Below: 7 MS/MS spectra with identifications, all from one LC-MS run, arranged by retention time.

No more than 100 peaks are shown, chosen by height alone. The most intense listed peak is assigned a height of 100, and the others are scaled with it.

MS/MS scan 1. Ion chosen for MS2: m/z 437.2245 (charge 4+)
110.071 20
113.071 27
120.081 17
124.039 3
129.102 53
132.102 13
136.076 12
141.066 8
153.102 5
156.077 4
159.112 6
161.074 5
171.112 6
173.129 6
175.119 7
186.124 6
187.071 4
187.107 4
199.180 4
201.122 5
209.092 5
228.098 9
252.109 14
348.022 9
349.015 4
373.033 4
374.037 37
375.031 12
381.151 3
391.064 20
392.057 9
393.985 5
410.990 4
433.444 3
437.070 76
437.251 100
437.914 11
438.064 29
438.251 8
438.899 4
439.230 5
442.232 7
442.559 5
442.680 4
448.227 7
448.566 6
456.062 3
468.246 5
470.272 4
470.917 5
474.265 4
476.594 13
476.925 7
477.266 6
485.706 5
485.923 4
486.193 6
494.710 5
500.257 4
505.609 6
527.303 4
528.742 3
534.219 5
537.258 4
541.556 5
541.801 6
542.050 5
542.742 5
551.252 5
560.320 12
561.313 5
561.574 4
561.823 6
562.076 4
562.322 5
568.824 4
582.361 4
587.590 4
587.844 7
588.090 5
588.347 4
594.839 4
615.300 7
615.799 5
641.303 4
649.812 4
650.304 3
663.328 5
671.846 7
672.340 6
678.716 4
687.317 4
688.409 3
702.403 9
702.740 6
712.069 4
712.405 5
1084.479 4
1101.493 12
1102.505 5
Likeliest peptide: NHEKYDNSLKIISNA (98%)
Source protein: Glyceraldehyde-3-phosphate dehydrogenase (GAPDH, P04406)
Marked peaks: 252.109 (b2); 381.151 (b3); 494.710 (b8++); 1101.493 (b9); 551.252 (b9++); 615.300 (b10++); 671.846 (b11++); 448.227 (b11+++); 485.923 (b12+++); 187.071 (y2-NH3); 442.680 (b7-NH3++); 485.706 (b8-H2O++); 486.193 (b8-NH3++); 1084.479 (b9-NH3); 542.742 (b9-NH3++); 663.328 (b11-NH3++); 110.071 (imm H); 136.076 (imm Y); 448.566 (b11+++ isotope); 615.799 (b10++ isotope); 1102.505 (b9 isotope)

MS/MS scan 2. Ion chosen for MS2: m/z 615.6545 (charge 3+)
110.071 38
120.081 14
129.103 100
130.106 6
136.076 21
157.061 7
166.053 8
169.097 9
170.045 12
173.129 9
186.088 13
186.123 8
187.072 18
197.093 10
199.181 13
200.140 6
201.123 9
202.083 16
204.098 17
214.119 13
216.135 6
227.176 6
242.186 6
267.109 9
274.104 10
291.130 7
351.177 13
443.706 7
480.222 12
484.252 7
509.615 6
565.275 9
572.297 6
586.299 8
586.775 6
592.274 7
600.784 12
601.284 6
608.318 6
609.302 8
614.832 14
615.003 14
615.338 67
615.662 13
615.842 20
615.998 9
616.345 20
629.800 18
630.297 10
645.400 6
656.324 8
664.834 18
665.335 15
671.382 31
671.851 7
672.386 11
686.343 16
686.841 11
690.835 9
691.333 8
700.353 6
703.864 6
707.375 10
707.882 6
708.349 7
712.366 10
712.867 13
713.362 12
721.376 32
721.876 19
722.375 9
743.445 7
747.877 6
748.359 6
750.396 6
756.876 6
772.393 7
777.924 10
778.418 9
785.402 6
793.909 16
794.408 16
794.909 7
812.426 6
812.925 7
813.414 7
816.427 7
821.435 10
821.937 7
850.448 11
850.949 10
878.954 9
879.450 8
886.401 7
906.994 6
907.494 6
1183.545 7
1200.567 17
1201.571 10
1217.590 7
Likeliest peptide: VNHEKYDNSLKIISNA (99%)
Source protein: Glyceraldehyde-3-phosphate dehydrogenase (GAPDH, P04406)
Marked peaks: 204.098 (y2); 291.130 (y3); 645.400 (y6); 816.427 (y14++); 214.119 (b2); 351.177 (b3); 480.222 (b4); 608.318 (b5); 886.401 (b7); 443.706 (b7++); 1200.567 (b10); 600.784 (b10++); 664.834 (b11++); 721.376 (b12++); 777.924 (b13++); 821.435 (b14++); 186.088 (y2-H2O); 187.072 (y2-NH3); 274.104 (y3-NH3); 197.093 (b2-NH3); 1183.545 (b10-NH3); 592.274 (b10-NH3++); 656.324 (b11-NH3++); 712.366 (b12-H2O++); 712.867 (b12-NH3++); 812.426 (b14-H2O++); 186.123 (a2); 110.071 (imm H); 136.076 (imm Y); 601.284 (b10++ isotope); 665.335 (b11++ isotope); 713.362 (b12-NH3++ isotope); 721.876 (b12++ isotope); 722.375 (b12++ 2nd isotope); 812.925 (b14-H2O++ isotope); 821.937 (b14++ isotope); 1201.571 (b10 isotope)

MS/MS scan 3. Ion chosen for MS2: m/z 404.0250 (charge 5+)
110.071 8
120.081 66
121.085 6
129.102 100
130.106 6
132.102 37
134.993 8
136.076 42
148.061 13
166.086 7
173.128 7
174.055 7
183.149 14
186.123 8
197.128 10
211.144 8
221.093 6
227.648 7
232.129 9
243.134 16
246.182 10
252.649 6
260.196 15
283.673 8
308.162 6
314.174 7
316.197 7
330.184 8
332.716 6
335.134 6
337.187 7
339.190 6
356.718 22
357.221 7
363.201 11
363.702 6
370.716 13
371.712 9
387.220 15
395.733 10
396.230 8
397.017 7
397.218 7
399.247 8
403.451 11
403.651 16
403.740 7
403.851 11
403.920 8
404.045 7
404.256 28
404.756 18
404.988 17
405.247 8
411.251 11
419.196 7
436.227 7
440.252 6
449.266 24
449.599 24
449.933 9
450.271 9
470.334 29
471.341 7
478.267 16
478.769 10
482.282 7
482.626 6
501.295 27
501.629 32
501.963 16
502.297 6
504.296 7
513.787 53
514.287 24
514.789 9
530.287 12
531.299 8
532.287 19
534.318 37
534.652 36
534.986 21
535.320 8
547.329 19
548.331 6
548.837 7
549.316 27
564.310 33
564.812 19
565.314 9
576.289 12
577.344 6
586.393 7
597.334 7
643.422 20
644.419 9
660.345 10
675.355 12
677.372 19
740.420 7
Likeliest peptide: KRISEQFTAMFRRKAF (90%)
Marked peaks: 166.086 (y1); 478.267 (y7++); 513.787 (y8++); 564.310 (y9++); 371.712 (b6++); 504.296 (y4-NH3); 252.649 (y4-NH3++); 597.334 (b5-NH3); 363.201 (b6-NH3++); 357.221 (int RIS); 120.081 (imm F); 121.085 (imm F isotope); 363.702 (b6-NH3++ isotope); 478.769 (y7++ isotope); 514.287 (y8++ isotope); 514.789 (y8++ 2nd isotope); 564.812 (y9++ isotope); 565.314 (y9++ 2nd isotope)

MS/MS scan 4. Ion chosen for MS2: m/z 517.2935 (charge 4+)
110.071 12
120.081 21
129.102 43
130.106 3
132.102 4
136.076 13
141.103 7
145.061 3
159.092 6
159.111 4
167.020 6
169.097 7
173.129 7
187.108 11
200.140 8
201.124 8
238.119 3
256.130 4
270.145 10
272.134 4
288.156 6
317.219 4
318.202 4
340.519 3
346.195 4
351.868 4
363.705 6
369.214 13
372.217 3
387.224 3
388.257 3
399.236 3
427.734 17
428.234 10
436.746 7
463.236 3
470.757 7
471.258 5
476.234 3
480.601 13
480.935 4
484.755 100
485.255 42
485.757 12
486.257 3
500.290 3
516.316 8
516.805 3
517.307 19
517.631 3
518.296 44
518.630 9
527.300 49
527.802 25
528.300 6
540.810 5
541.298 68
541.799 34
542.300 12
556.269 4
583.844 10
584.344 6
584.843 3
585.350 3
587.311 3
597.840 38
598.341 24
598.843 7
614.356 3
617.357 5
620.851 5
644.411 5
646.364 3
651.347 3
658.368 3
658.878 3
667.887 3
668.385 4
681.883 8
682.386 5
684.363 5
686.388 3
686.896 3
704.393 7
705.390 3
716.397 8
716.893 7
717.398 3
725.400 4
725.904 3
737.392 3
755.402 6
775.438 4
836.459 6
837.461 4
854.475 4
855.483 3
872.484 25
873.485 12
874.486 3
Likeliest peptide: RDGRGALQNIIPASTGAAKAV (99%)
Source protein: Glyceraldehyde-3-phosphate dehydrogenase (GAPDH, P04406)
Marked peaks: 317.219 (y3); 159.111 (y3++); 388.257 (y4); 617.357 (y7); 704.393 (y8); 775.438 (y9); 872.484 (y10); 436.746 (y10++); 272.134 (b2); 363.705 (b7++); 427.734 (b8++); 484.755 (b9++); 541.298 (b10++); 597.840 (b11++); 646.364 (b12++); 681.883 (b13++); 725.400 (b14++); 686.388 (y8-H2O); 836.459 (b8-H2O); 716.397 (b14-H2O++); 141.103 (int PA-CO); 169.097 (int PA); 200.140 (int AK); 238.119 (int PAS-H2O); 256.130 (int PAS); 369.214 (int IPAS); 428.234 (b8++ isotope); 485.255 (b9++ isotope); 485.757 (b9++ 2nd isotope); 486.257 (b9++ 3rd isotope); 541.799 (b10++ isotope); 542.300 (b10++ 2nd isotope); 598.341 (b11++ isotope); 598.843 (b11++ 2nd isotope); 682.386 (b13++ isotope); 705.390 (y8 isotope); 716.893 (b14-H2O++ isotope); 717.398 (b14-H2O++ 2nd isotope); 725.904 (b14++ isotope); 837.461 (b8-H2O isotope); 873.485 (y10 isotope); 874.486 (y10 2nd isotope)

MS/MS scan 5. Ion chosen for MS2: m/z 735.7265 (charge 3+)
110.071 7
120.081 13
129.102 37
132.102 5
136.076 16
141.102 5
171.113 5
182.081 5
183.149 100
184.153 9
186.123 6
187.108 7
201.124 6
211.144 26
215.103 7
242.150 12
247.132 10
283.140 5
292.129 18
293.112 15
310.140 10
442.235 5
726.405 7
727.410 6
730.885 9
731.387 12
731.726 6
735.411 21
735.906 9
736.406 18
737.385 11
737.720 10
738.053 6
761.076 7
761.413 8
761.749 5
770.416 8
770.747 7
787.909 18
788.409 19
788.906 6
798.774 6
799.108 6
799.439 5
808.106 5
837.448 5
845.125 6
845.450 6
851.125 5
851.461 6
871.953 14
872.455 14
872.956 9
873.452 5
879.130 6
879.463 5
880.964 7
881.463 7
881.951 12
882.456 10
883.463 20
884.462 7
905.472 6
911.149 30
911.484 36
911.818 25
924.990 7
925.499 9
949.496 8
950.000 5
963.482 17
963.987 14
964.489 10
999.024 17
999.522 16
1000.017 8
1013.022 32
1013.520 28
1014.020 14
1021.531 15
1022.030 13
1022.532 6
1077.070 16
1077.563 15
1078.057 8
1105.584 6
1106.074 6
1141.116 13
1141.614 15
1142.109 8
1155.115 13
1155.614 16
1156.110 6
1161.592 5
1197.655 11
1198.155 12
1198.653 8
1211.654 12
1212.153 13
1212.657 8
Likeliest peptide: NGKLTGM[Oxidation]AFRVPTANVSVVDL (90%)
Source protein: Glyceraldehyde-3-phosphate dehydrogenase (GAPDH, P04406)
Marked peaks: 132.102 (y1); 247.132 (y2); 730.885 (b14++); 787.909 (b15++); 837.448 (b16++); 880.964 (b17++); 283.140 (b3-NH3); 871.953 (b17-H2O++); 120.081 (imm F); 731.387 (b14++ isotope); 788.409 (b15++ isotope); 788.906 (b15++ 2nd isotope); 872.455 (b17-H2O++ isotope); 872.956 (b17-H2O++ 2nd isotope); 873.452 (b17-H2O++ 3rd isotope); 881.463 (b17++ isotope)

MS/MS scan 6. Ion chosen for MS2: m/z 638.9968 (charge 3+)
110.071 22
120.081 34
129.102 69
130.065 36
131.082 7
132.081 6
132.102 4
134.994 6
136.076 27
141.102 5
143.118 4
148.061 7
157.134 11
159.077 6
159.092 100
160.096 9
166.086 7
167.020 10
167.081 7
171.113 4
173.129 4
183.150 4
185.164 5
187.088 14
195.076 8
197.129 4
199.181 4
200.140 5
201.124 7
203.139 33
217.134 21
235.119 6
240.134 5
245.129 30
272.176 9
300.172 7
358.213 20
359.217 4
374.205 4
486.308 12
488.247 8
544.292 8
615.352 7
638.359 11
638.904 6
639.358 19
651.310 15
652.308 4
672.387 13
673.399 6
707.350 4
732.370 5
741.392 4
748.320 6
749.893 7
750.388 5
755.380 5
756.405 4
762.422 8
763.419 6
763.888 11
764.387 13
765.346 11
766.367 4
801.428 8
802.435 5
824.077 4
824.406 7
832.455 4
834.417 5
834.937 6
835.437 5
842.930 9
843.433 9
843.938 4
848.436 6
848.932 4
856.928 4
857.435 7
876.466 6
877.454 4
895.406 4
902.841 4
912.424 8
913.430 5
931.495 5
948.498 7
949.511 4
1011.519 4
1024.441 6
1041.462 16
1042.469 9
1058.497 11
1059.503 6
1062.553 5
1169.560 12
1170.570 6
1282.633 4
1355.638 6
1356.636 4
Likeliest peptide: SAKSNYNFEKPFLWLA (99%)
Source protein: GTP-binding nuclear protein Ran (RAN, P62826)
Marked peaks: 203.139 (y2); 159.077 (b2); 374.205 (b4); 488.247 (b5); 651.310 (b6); 912.424 (b8); 1041.462 (b9); 1169.560 (b10); 707.350 (b12++); 763.888 (b13++); 856.928 (b14++); 1024.441 (b9-NH3); 755.380 (b13-NH3++); 131.082 (a2); 358.213 (int PFL); 486.308 (int KPFL); 544.292 (int PFLW); 120.081 (imm F); 136.076 (imm Y); 159.092 (imm W); 160.096 (imm W isotope); 359.217 (int PFL isotope); 652.308 (b6 isotope); 764.387 (b13++ isotope); 857.435 (b14++ isotope); 913.430 (b8 isotope); 1042.469 (b9 isotope); 1170.570 (b10 isotope)

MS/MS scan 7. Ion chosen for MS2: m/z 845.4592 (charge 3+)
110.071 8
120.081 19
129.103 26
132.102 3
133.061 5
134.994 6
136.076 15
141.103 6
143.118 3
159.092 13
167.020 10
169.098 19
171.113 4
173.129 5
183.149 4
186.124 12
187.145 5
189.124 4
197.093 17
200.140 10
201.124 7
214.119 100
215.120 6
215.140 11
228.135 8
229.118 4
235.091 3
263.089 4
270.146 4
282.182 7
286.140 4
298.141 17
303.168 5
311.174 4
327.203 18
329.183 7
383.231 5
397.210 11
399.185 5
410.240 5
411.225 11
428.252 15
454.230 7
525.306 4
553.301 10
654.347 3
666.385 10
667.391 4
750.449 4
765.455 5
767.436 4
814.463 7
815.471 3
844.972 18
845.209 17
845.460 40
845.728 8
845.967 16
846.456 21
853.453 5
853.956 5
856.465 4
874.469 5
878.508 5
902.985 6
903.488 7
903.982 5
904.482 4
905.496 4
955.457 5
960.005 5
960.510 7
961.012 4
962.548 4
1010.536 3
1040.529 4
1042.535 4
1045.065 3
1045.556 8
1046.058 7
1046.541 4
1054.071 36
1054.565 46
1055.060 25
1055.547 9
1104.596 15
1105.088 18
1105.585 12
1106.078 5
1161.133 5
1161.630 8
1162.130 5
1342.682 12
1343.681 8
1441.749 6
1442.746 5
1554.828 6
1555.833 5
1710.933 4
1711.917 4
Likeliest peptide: VNITPAEVGVLVGKDRSSFYVNGL (99%)
Source protein: Profilin-1 (PFN1, P07737)
Marked peaks: 132.102 (y1); 189.124 (y2); 303.168 (y3); 1042.535 (y9); 1342.682 (y12); 1441.749 (y13); 1554.828 (y14); 1710.933 (y16); 905.496 (y17++); 1054.071 (y20++); 1104.596 (y21++); 1161.133 (y22++); 214.119 (b2); 327.203 (b3); 428.252 (b4); 525.306 (b5); 171.113 (y2-H2O); 286.140 (y3-NH3); 1045.065 (y20-H2O++); 1045.556 (y20-NH3++); 197.093 (b2-NH3); 410.240 (b4-H2O); 411.225 (b4-NH3); 186.124 (a2); 845.460 (precursor+++); 141.103 (int PA-CO); 169.098 (int PA); 187.145 (int IT-CO); 200.140 (int NI-CO); 201.124 (int EV-CO); 215.140 (int IT); 228.135 (int NI); 229.118 (int EV); 270.146 (int TPA); 298.141 (int PAE); 311.174 (int NIT-H2O); 329.183 (int NIT); 383.231 (int ITPA); 397.210 (int PAEV); 454.230 (int PAEVG); 553.301 (int PAEVGV); 120.081 (imm F); 136.076 (imm Y); 215.120 (b2 isotope); 1046.058 (y20-NH3++ isotope); 1054.565 (y20++ isotope); 1055.060 (y20++ 2nd isotope); 1105.088 (y21++ isotope); 1105.585 (y21++ 2nd isotope); 1106.078 (y21++ 3rd isotope); 1161.630 (y22++ isotope); 1162.130 (y22++ 2nd isotope); 1343.681 (y12 isotope); 1442.746 (y13 isotope); 1555.833 (y14 isotope)

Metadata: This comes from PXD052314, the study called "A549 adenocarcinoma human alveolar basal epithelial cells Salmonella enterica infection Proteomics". The study covers Escherichia coli and Homo sapiens. No enzymatic digestion preceded the measurement of these peptides. Run on Orbitrap Exploris 480, fragmented with HCD.